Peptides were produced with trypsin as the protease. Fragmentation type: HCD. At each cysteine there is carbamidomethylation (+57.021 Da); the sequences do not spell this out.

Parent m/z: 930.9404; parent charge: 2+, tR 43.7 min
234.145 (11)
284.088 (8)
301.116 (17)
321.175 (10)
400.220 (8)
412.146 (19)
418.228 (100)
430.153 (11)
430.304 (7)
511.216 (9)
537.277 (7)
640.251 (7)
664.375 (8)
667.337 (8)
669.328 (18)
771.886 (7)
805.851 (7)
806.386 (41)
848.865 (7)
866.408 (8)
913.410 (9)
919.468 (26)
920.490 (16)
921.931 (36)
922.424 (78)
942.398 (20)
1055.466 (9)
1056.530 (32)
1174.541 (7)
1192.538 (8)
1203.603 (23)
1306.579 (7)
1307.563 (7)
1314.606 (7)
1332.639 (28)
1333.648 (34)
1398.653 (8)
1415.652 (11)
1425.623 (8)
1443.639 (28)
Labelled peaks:
| m/z | ion |
|---|---|
| 234.145 | y2 |
| 284.088 | b3-18 |
| 301.116 | int GDQ |
| 321.175 | y3 |
| 400.220 | y4-18 |
| 412.146 | b4-18 |
| 418.228 | y4 |
| 430.153 | b4 |
| 511.216 | b5-18 |
| 537.277 | y5-18 |
| 640.251 | b6-18 |
| 669.328 | y6 |
| 771.886 | y13-17^2 |
| 805.851 | b14-17^2 |
| 806.386 | y7 |
| 848.865 | b15-18^2 |
| 866.408 | y15^2 |
| 919.468 | y8 |
| 921.931 | precursor-18^2 |
| 922.424 | precursor-17^2 |
| 942.398 | b8 |
| 1055.466 | b9 |
| 1056.530 | y9 |
| 1174.541 | b10-18 |
| 1192.538 | b10 |
| 1203.603 | y10 |
| 1306.579 | b11 |
| 1332.639 | y11 |
| 1333.648 | y11 isotope |
| 1425.623 | b12-18 |
| 1443.639 | b12 |
Possible sequences:
1. EGDQVEFHLHNHPSSK | very likely, 90%
Molecular formula: C80H117N25O27 | Monoisotopic mass: 1859.8551 Da | Precursor mass error: +6.0 ppm | Intensity explained: 89% | Cleavages seen: 12 of 15 | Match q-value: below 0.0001 | Protein match: Copper-containing nitrite reductase (B9G79_06270, A0A1Z3N6X4) | Location: 91-106 | Organism: Bdellovibrio bacteriovorus | Measured neutral mass: 1859.866 Da | Order not shown by the fragments: G2-Q4, S15-K16